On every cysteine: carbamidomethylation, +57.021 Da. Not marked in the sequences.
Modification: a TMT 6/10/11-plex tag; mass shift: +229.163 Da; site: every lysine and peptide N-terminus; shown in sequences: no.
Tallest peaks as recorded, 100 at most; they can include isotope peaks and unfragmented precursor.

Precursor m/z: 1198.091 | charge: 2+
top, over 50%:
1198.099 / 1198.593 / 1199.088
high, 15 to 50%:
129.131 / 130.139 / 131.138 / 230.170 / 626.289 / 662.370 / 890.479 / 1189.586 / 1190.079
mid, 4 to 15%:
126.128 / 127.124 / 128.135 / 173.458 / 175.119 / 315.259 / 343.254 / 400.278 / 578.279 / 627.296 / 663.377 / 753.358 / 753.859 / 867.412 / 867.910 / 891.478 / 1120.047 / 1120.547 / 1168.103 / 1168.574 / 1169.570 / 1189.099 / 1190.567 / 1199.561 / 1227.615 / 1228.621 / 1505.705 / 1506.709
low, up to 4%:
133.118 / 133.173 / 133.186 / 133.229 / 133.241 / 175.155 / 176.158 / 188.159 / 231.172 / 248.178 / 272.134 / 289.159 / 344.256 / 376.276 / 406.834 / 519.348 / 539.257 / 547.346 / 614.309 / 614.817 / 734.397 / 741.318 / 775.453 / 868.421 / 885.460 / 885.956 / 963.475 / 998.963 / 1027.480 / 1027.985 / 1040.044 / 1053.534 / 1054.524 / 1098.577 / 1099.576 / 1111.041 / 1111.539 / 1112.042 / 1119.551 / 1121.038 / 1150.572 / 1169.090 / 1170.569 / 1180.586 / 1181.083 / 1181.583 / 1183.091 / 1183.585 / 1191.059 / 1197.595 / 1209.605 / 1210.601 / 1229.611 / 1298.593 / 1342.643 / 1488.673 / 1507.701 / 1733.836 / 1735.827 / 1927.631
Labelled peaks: 175.12: y1+, 289.16: y2+, 539.26: y4+, 626.29: y5+, 741.32: y6+, 1098.58: y7+, 1227.62: y8+, 614.31: y8++, 1342.64: y9+, 1505.71: y10+, 753.36: y10++, 1733.84: y12+, 867.41: y12++, 343.25: b1+, 400.28: b2+, 547.35: b3+, 662.37: b4+, 775.45: b5+, 890.48: b6+, 1053.53: b7+, 1168.57: b8+, 885.46: b11++, 1111.04: b15++, 272.13: y2-NH3+, 1209.61: y8-H2O+, 1210.60: y8-NH3+, 1488.67: y10-NH3+, 1150.57: b8-H2O+, 963.48: b13-H2O++, 315.26: a1+, 519.35: a3+, 1189.10: precursor-H2O++, 1189.59: precursor-NH3++, 1198.10: precursor++, 230.17: cleaved tag, 126.13: reporter ion, 127.12: reporter ion, 128.14: reporter ion, 129.13: reporter ion, 130.14: reporter ion, 131.14: reporter ion, 231.17: cleaved tag isotope, 344.26: b1+ isotope, 627.30: y5+ isotope, 663.38: b4+ isotope, 753.86: y10++ isotope, 867.91: y12++ isotope, 885.96: b11++ isotope, 891.48: b6+ isotope, 1099.58: y7+ isotope, 1111.54: b15++ isotope, 1112.04: b15++ 2nd isotope, 1169.57: b8+ isotope, 1170.57: b8+ 2nd isotope, 1190.08: precursor-NH3++ isotope, 1198.59: precursor++ isotope, 1199.09: precursor++ 2nd isotope, 1228.62: y8+ isotope, 1506.71: y10+ isotope, 1507.70: y10+ 2nd isotope
Proposed peptide: IGFDLDYDEKDSSYNR (prob. 0.99)
Modified residues: only the fixed ones | Molecular formula: C100[13C]8H161N23[15N]2O36 | Explained intensity: 86% | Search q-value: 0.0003

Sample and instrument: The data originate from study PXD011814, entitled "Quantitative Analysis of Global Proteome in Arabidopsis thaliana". The sample was prepared from Arabidopsis thaliana. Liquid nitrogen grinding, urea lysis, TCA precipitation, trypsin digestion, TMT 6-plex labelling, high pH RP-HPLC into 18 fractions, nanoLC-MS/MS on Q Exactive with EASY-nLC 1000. Experimental condition: material: seedling. Proteolysis was carried out with trypsin. Run on Q Exactive, fragmented with HCD.